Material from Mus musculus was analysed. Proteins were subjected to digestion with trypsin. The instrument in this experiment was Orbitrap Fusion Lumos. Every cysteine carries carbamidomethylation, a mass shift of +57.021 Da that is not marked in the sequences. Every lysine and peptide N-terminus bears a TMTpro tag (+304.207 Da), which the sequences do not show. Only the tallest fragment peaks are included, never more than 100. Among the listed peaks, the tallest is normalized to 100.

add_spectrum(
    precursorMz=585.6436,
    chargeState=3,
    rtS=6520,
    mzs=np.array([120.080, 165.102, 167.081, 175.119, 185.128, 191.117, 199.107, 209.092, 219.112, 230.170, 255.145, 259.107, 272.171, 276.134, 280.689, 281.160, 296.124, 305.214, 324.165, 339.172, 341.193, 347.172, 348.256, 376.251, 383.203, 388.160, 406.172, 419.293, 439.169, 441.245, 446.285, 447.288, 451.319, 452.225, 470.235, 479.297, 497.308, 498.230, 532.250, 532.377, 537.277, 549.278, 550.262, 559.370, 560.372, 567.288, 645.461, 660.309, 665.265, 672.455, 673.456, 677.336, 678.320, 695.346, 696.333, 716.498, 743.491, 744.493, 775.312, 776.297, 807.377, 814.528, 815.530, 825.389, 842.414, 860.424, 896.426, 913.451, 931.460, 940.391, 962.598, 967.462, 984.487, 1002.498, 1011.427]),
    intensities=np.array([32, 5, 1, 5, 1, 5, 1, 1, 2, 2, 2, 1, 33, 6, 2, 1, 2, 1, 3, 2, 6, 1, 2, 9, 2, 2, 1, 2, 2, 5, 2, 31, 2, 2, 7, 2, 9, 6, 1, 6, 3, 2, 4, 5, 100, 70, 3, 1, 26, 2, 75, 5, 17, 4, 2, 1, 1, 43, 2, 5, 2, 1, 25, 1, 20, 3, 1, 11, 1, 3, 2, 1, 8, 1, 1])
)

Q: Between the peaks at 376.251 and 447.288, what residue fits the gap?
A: The interval measures 71.037 and matches alanine (A), residue mass 71.037.

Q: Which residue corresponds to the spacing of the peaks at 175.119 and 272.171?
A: The spacing comes out at 97.052. That corresponds to proline (P), residue mass 97.053.

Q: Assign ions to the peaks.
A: 560.372 is b3+ | 673.456 is b4+ | 567.288 is y5-H3PO4+ | 744.493 is b5+ | 272.171 is y2+ | 120.080 is immonium F | 447.288 is b2+ | 665.265 is y5+ | 815.530 is b6+ | 842.414 is y7-H3PO4+ | 913.451 is y8-H3PO4+ | 376.251 is b1+ | 984.487 is y9-H3PO4+ | 470.235 is y4-H3PO4+ | 276.134 is internal-FQ | 341.193 is y3-H3PO4+ | 532.377 is a3+ | 776.297 is y6-NH3+ | 191.117 is internal-AF-CO | 175.119 is y1+ | 695.346 is y6-H3PO4+ | 645.461 is a4+ | 940.391 is y7+ | 775.312 is y6-H2O+ | 439.169 is y3+ | 219.112 is internal-AF | 388.160 is y6-H2O++ | 255.145 is y2-NH3+ | 348.256 is a1+ | 419.293 is a2+ | 962.598 is b7+ | 185.128 is internal-AL | 305.214 is intact tag | 1011.427 is y8+ | 347.172 is internal-AFQ | 716.498 is a5+

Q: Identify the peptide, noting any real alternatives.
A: AALLAAFQPES[Phospho]PR
Chance of being right: 99%

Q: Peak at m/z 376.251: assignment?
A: The ion observed at m/z 376.251 is b1+. It represents the first residue (A), charge 1+.

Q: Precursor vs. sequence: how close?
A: Calc. m/z 585.6436, error +0.1 ppm.